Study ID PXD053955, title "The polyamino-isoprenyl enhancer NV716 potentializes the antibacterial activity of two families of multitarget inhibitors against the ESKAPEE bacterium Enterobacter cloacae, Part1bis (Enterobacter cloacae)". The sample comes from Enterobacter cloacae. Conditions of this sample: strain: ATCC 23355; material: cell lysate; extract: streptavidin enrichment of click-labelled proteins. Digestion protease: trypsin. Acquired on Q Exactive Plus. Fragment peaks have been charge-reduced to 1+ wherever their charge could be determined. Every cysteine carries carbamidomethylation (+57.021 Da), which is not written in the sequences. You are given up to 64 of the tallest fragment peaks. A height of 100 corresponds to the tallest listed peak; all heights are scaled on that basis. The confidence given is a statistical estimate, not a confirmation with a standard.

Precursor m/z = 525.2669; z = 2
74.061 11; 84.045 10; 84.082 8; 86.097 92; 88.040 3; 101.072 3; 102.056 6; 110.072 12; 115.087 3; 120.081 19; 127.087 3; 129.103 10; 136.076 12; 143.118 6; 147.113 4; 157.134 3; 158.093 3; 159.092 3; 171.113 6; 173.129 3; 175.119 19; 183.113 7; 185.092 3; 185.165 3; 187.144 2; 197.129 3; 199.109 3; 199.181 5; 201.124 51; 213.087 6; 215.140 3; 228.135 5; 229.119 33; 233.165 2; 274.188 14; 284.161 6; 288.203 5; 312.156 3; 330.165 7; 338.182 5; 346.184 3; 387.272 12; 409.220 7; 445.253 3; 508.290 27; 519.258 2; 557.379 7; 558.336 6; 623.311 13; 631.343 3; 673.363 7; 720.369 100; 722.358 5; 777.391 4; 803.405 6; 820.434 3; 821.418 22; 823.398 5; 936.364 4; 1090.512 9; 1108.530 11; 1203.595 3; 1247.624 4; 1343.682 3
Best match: DLTPDVSFR (confident, 99%)
PTMs: none; Chemical formula: C46H72N12O16; Monoisotopic mass: 1048.5189 Da; Error: +0.3 ppm; Bonds covered: 6 of 8; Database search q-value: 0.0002; Order not shown by the fragments: D1-L2, S7-F8
Peak annotations:
74.061 → imm(T)
86.097 → imm(L/I)
88.040 → a1+
120.081 → imm(F)
158.093 → y1-NH3+
171.113 → internal TP-CO
175.119 → y1+
185.092 → internal PD-CO
187.144 → internal LT-CO
197.129 → internal LT-H2O
199.109 → internal TP
201.124 → a2+
213.087 → internal PD
215.140 → internal LT
229.119 → b2+
312.156 → internal PDV
330.165 → b3+
409.220 → y3+
508.290 → y4+
623.311 → y5+
720.369 → y6+
803.405 → y7-H2O+
821.418 → y7+